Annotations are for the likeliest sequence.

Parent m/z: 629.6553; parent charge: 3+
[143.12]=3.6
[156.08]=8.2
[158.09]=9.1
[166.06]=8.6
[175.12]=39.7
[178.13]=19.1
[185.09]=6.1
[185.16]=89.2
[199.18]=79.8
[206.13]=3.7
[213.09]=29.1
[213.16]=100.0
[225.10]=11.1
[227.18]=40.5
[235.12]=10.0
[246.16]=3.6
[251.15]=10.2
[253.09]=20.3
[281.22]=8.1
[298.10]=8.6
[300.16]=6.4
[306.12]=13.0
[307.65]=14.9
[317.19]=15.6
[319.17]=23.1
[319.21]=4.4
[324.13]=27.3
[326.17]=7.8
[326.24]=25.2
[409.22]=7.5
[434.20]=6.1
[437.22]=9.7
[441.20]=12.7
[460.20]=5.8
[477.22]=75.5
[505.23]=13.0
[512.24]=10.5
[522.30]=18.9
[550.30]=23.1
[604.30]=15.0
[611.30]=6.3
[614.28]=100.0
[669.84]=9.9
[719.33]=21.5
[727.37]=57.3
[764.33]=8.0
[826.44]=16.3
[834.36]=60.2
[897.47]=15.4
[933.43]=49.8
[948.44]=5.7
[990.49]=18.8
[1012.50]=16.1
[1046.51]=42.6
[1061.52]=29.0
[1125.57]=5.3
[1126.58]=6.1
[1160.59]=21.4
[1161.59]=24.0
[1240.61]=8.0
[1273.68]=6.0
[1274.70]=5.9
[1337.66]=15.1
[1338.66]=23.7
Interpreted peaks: {"y1 +R": 175.12, "y2 +A": 246.16, "y3 +A": 317.19, "y4 +C(+57.02)": 477.22, "y5 +H": 614.28, "y5²⁺": 307.65, "y6 +I": 727.37, "y7 +V": 826.44, "y8 +A": 897.47, "y9 +D": 1012.50, "y11 +DI": 1240.61, "y12 +P": 1337.66, "b2 +LL": 227.18, "b5 +ADH": 550.30, "b9": 990.49, "b10 +A": 1061.52, "b11 +V": 1160.59, "b12 +I": 1273.68, "y1-NH3": 158.09, "y4-NH3": 460.20, "a2": 199.18, "a5": 522.30, "internal PD-CO": 185.09, "internal VI-CO": 185.16, "internal PD": 213.09, "internal VI": 213.16, "internal DH-CO": 225.10, "internal HP": 235.12, "internal IH": 251.15, "internal DH": 253.09, "internal HC(+57.02)": 298.10, "internal LAD": 300.16, "internal ADH": 324.13, "internal PDI": 326.17, "internal LADH": 437.22, "internal PDID": 441.20, "internal PDIDA": 512.24, "internal PDIDAV": 611.30, "b11 M+1": 1161.59, "y12 M+1": 1338.66}
Candidates:
#1 LLADHPDIDAVIHC(+57.02)AAR - fairly high
Monoisotopic mass: 1885.9469 Da
Intensity explained: 74%
Bonds covered: 12 of 16
Residues the ladder does not order: A3-H5, D7-I8

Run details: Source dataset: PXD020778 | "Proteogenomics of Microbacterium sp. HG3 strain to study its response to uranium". The sample analysed here came from Microbacterium sp. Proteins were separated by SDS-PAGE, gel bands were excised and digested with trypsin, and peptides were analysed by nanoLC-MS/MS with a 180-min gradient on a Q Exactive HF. Sample details: strain: HG3. Protease used: trypsin. The spectra were recorded on Q Exactive HF.